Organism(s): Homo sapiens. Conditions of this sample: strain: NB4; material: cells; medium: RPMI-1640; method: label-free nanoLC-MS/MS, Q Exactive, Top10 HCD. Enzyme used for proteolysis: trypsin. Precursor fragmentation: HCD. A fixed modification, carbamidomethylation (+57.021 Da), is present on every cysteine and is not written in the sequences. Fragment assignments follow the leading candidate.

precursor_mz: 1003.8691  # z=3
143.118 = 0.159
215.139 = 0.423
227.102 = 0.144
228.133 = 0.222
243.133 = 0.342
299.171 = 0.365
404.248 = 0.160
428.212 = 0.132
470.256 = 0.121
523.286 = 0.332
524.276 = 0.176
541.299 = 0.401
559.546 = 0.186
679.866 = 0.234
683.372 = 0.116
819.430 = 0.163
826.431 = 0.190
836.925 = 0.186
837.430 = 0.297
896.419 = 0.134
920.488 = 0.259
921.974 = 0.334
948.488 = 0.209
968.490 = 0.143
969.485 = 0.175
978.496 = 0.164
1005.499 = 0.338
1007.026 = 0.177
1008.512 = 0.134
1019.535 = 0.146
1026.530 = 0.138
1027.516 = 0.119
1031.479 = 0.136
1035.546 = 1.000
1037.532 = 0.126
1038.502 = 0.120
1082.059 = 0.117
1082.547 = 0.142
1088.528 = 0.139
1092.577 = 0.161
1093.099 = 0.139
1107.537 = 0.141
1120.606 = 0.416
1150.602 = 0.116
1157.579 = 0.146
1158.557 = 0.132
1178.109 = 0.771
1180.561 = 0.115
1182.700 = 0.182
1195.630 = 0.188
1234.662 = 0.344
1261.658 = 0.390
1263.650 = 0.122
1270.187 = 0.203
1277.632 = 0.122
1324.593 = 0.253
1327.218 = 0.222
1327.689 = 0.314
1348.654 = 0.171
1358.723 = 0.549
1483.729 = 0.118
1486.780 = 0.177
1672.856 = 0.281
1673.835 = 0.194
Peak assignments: 404.248 (y4), 819.430 (y8), 920.488 (y9 +T), 1019.535 (y10 +V), 1261.658 (y12 +EI), 1358.723 (y13 +P), 679.866 (y13^2), 1486.780 (y15 +GA), 1672.856 (y17 +GE), 836.925 (y17^2), 921.974 (y19^2 +GI), 1007.026 (y21^2 +GL), 1035.546 (y22^2 +G), 1120.606 (y24^2 +GI), 1178.109 (y25^2 +D), 1234.662 (y26^2 +I), 1270.187 (y27^2 +A), 1327.218 (y28^2 +N), 243.133 (b2 +EI), 470.256 (b4 +IN), 541.299 (b5 +A), 826.431 (b8 +IDG), 1026.530 (y22-H2O^2), 523.286 (b5-H2O), 524.276 (b5-NH3), 215.139 (a2), 227.102 (int. PE), 228.133 (int. IN), 299.171 (int. INA), 837.430 (y17^2+i)
Likeliest peptide: EIINAIDGIGGLGIGEGAPEIVTGSRDGTVK via the M+1 peak
Confidence: good
Theoretical neutral mass: 3007.5826 Da
Matched intensity: 63%
Taxon: Homo sapiens